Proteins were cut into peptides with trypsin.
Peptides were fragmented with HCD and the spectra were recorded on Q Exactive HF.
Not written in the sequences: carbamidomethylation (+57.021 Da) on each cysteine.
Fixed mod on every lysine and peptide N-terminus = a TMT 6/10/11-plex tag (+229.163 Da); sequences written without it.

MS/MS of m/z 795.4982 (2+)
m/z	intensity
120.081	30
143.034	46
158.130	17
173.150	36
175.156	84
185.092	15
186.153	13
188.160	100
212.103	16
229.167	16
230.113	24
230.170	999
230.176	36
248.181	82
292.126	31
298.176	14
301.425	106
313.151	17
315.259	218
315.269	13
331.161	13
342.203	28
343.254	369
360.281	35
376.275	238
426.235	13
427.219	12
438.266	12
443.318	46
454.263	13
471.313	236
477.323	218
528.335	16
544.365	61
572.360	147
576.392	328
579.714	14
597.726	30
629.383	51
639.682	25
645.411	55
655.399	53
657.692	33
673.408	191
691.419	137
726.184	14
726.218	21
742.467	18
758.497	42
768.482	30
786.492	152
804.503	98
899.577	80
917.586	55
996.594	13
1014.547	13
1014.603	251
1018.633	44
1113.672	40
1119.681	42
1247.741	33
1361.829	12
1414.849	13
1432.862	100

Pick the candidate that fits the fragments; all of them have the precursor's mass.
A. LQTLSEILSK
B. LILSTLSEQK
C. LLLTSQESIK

Best fit: A
Series b and y, matched ions: 9 for A, 3 for B and 5 for C.

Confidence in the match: 95%
Matched peaks: 230.170 intact tag, 343.254 b1, 576.392 y3, 1014.603 b7, 376.275 y1, 471.313 b2, 315.259 a1, 786.492 precursor-H2O++, 572.360 b3, 544.365 a3, 443.318 a2, 1018.633 y7, 1119.681 y8, 1247.741 y9, 230.113 internal-QT, 212.103 internal-QT-H2O, 996.594 b7-H2O